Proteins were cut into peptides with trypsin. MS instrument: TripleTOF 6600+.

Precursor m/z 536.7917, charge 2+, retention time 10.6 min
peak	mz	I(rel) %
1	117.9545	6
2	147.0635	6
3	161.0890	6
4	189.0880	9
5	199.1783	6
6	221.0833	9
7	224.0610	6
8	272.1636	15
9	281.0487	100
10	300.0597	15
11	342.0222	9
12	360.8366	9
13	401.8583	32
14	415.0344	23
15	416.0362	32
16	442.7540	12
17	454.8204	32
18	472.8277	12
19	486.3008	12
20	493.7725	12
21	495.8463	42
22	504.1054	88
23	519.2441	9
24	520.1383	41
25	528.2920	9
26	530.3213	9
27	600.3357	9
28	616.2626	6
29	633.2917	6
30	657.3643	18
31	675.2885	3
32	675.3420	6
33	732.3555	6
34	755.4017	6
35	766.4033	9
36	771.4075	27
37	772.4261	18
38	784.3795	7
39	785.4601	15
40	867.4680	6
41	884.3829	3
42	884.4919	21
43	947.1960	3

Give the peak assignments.
161.0890 (a2) | 189.0880 (b2) | 442.7540 (y8²⁺) | 486.3008 (y4) | 657.3643 (y6) | 771.4075 (y7) | 784.3795 (b8-NH3) | 867.4680 (y8-NH3) | 884.4919 (y8)

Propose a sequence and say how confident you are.
1) STLNGNTIPR	confident, 99%